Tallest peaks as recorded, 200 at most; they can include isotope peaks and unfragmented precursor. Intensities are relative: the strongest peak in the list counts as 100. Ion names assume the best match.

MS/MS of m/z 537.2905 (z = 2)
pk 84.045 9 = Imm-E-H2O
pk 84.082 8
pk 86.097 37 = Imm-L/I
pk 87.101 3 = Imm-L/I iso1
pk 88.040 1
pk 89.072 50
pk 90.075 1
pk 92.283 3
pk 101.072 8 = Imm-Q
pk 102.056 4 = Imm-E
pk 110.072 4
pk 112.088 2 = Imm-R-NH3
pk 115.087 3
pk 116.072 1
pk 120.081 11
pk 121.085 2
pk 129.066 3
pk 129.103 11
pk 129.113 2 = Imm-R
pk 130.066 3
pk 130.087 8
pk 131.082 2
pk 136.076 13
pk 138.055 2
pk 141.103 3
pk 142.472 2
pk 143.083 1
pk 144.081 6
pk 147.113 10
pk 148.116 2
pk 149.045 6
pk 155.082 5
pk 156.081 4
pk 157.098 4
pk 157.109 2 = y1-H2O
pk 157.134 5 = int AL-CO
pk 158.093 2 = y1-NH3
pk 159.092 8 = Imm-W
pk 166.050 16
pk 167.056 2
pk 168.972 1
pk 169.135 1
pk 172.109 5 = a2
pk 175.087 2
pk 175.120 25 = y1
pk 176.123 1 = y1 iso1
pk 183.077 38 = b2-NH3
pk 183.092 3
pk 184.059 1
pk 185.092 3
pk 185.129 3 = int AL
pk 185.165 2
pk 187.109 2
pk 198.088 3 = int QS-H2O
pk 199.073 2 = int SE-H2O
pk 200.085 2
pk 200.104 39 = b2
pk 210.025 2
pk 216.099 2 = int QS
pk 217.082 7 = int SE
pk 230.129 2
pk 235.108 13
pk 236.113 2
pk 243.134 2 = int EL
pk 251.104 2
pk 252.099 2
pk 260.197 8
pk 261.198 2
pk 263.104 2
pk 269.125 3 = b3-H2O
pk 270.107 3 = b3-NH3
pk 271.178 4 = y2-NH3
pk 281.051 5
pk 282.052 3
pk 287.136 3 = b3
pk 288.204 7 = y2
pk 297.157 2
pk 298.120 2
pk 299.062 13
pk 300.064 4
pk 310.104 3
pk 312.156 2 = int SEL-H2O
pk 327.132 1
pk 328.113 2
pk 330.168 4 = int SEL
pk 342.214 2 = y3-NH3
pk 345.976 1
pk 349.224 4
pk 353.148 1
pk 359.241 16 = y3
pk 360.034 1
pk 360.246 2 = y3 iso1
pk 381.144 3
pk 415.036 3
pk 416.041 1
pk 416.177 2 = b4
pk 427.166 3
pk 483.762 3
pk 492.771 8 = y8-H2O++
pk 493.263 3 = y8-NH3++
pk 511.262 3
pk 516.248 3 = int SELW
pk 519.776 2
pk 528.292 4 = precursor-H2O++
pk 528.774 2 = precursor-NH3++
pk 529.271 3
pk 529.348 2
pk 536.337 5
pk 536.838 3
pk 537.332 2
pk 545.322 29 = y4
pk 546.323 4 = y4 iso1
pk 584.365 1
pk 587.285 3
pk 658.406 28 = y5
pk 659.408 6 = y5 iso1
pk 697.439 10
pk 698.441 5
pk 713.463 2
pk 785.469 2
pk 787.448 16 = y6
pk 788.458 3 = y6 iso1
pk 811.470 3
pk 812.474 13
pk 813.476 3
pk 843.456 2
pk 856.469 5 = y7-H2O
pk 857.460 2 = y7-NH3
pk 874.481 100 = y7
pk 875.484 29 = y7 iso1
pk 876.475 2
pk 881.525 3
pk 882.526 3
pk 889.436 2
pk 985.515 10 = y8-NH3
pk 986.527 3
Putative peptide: AQSELWALR
Estimated confidence: high
Modified residues: none; Calculated mass: 1072.5665 Da; Cleavages seen: 7 of 8; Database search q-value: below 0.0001; Observed mass: 1072.566 Da; Stretches of unproven order: A1-Q2

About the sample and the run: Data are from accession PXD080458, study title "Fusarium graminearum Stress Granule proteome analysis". Sample species: Fusarium graminearum. Experimental condition: extract: stress granule-enriched fraction. The peptides come from proteins digested with trypsin. MS/MS acquired on Q Exactive.